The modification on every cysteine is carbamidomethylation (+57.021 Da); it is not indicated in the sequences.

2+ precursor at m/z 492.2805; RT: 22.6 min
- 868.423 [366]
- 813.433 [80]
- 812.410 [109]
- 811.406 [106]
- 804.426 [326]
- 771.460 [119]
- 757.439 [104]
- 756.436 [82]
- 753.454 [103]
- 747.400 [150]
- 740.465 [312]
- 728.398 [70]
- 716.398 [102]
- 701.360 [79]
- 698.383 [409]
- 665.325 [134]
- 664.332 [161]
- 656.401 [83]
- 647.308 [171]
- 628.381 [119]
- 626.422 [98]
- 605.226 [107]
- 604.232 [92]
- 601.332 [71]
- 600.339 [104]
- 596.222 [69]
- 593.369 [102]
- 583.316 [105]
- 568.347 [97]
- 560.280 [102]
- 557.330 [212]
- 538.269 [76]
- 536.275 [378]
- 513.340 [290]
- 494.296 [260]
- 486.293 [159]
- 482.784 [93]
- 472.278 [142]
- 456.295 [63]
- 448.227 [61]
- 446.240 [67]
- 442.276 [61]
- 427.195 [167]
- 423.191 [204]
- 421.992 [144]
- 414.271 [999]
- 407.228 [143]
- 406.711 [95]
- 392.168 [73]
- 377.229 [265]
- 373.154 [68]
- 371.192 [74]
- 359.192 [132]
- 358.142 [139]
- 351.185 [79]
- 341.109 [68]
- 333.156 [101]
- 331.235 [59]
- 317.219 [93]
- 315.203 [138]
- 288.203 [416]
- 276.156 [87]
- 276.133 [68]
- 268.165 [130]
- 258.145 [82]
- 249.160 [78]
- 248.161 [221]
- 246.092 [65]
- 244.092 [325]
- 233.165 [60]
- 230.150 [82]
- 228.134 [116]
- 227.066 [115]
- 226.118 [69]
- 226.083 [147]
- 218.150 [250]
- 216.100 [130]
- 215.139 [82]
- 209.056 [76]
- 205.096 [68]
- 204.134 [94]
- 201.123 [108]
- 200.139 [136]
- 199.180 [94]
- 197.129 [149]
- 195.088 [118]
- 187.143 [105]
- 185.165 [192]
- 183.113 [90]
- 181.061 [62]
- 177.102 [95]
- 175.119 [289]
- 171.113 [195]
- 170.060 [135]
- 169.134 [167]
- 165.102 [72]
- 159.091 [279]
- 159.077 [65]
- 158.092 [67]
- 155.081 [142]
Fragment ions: 216.100 a2; 226.083 b2-H2O; 227.066 b2-NH3; 244.092 b2; 317.219 y3; 341.109 b3-NH3; 414.271 y4; 513.340 y5; 626.422 y6; 740.465 y7
Candidates, best first:
  DQNIVPGIK: almost certain
Mods: none
Matched intensity: 18%
Backbone bonds with an ion: 5 of 8
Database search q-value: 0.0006

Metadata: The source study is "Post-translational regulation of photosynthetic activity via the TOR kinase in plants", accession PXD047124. The specimen is from Nicotiana benthamiana. Agroinfiltrated leaves; biotin-labelled proteins enriched on streptavidin beads, or GFP-fusions immunoprecipitated with anti-GFP nanobody beads; on-bead or S-trap trypsin digestion; C18 nanoLC, Q Exactive Plus positive mode, top-10 DDA. Experimental condition: material: leaf; treatment: biotin labelling; time: 2 h; extract: streptavidin enrichment of biotinylated proteins. Enzyme used for proteolysis: trypsin. Fragmentation by HCD.